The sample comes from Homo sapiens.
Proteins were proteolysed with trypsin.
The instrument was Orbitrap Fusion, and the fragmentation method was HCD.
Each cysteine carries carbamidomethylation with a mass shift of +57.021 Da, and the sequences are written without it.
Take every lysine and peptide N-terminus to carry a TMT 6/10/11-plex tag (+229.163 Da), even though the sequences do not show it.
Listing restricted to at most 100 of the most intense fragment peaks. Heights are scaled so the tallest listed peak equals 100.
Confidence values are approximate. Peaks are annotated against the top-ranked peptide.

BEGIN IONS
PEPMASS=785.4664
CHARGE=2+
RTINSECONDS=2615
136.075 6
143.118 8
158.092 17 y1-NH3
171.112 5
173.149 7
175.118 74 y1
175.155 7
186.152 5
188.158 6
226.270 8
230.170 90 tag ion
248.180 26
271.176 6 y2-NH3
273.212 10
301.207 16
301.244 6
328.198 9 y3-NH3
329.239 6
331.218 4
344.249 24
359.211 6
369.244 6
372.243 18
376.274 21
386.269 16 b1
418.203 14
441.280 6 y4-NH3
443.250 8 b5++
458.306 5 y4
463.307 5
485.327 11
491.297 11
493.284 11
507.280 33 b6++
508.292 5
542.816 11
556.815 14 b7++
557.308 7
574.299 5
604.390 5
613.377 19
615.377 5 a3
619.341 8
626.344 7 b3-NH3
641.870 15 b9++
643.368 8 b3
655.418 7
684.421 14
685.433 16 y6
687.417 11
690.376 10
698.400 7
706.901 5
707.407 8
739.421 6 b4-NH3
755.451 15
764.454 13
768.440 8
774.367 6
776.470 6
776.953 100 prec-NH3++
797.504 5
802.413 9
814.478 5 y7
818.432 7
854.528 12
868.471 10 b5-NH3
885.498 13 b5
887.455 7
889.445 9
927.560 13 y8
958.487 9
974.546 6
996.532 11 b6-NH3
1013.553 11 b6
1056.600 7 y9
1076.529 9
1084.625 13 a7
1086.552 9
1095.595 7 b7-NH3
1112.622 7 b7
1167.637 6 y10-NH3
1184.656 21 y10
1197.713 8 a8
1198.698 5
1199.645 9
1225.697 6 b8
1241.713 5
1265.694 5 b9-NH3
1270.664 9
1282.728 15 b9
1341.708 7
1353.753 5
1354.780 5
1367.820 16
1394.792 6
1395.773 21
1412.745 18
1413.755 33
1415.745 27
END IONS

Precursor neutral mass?
1568.918 Da; that is (m/z − 1.00728) times 2.

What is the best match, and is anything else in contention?
1. RQELEQVLGIR | very strong

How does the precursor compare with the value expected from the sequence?
The error is -1.2 ppm, given a calculated m/z of 785.4673.

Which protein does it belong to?
SWI/SNF-related matrix-associated actin-dependent regulator of chromatin subfamily D member 2 (SMARCD2, Q92925), residues 519 to 529.

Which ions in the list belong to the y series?
y1, y4, y6, y7, y8, y9 and y10.